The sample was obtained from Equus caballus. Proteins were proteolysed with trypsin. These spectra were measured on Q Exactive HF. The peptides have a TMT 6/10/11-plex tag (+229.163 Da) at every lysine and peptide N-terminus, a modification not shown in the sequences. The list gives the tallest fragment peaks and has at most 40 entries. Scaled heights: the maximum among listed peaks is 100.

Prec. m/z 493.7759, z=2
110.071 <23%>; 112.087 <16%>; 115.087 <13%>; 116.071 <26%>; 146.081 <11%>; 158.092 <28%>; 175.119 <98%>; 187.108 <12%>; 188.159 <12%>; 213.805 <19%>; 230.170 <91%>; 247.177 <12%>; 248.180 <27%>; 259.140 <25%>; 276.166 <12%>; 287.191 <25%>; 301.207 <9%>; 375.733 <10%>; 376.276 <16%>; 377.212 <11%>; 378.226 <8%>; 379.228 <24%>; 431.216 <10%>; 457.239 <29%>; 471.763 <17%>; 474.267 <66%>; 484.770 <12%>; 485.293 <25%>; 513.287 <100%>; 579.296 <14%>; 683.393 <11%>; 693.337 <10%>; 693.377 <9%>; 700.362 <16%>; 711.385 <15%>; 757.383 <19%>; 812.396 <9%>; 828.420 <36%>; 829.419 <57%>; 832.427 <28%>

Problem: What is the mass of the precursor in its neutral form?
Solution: (m/z − 1.00728) × 2 = 985.537 Da.

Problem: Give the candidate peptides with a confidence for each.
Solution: GPEPTTR
Chance of being right: 0.99

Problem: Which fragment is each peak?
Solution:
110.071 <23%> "none"; 112.087 <16%> "immonium R-NH3"; 115.087 <13%> "none"; 116.071 <26%> "none"; 146.081 <11%> "none"; 158.092 <28%> "y1-NH3"; 175.119 <98%> "y1"; 187.108 <12%> "none"; 188.159 <12%> "none"; 213.805 <19%> "none"; 230.170 <91%> "whole tag"; 247.177 <12%> "none"; 248.180 <27%> "none"; 259.140 <25%> "y2-NH3"; 276.166 <12%> "y2"; 287.191 <25%> "b1"; 301.207 <9%> "none"; 375.733 <10%> "none"; 376.276 <16%> "none"; 377.212 <11%> "y3"; 378.226 <8%> "none"; 379.228 <24%> "none"; 431.216 <10%> "none"; 457.239 <29%> "y4-NH3"; 471.763 <17%> "none"; 474.267 <66%> "y4"; 484.770 <12%> "precursor-H2O++"; 485.293 <25%> "a3"; 513.287 <100%> "b3"; 579.296 <14%> "none"; 683.393 <11%> "a5"; 693.337 <10%> "none"; 693.377 <9%> "b5-H2O"; 700.362 <16%> "y6"; 711.385 <15%> "b5"; 757.383 <19%> "none"; 812.396 <9%> "none"; 828.420 <36%> "none"; 829.419 <57%> "none"; 832.427 <28%> "none"

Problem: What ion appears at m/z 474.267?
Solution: Assignment for m/z 474.267: y4, i.e. the last 4 residues (PTTR), charge 1+.

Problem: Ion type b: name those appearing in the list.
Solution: b1, b3 and b5.

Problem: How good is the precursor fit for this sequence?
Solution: The expected m/z is 493.7771, making the error -2.3 ppm.

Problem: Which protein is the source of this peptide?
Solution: NADH dehydrogenase [ubiquinone] 1 beta subcomplex subunit 11, mitochondrial (NDUFB11, A0A9L0RT56), residues 48 to 54.